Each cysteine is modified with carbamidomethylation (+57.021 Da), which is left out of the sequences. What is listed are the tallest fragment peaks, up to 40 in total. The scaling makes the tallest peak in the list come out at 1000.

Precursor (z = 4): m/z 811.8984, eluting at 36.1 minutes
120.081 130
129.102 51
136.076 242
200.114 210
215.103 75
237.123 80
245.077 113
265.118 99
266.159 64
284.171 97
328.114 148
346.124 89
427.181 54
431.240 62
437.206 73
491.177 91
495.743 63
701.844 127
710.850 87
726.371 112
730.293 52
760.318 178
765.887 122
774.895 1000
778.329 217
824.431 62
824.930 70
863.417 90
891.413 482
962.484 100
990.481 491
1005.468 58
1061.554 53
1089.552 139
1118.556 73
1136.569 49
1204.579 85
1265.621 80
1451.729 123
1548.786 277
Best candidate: (+43.01)-RPCFSSLVVDETYVPPAFSDDKFIFHK (outside chance, 35%)
Observed mass: 3243.564 Da
Identified fragments: 120.081 immonium F | 129.102 y1-H2O | 136.076 immonium Y | 200.114 b1 | 215.103 internal VD | 237.123 internal TY-CO | 245.077 internal DE | 265.118 internal TY | 266.159 y2-H2O | 284.171 y2 | 328.114 internal DET-H2O | 346.124 internal DET | 431.240 y3 | 437.206 b7-H2O++ | 495.743 b8++ | 726.371 y12++ | 760.318 b6-H2O | 765.887 y13-H2O++ | 774.895 y13++ | 778.329 b6 | 824.431 y14++ | 824.930 y14++ iso1 | 863.417 a7 | 891.413 b7 | 962.484 a8 | 990.481 b8 | 1061.554 a9 | 1089.552 b9 | 1118.556 y9-H2O | 1136.569 y9 | 1204.579 b10 | 1265.621 y10-H2O | 1451.729 y12 | 1548.786 y13

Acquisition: Derived from Homo sapiens. Serum diluted in 8 M urea, reduced (DTT), alkylated (IAA), trypsin digested, SepPak desalted; 500 ng on EASY-nLC 1200 with 40 cm C18 column, Q Exactive HF, data-dependent top-15 HCD. The sample: material: cord blood serum; clinical group: HLA-conferred type 1 diabetes risk; time: birth. The enzyme used for digestion was trypsin. Peptides were fragmented with HCD and the spectra were recorded on Q Exactive HF.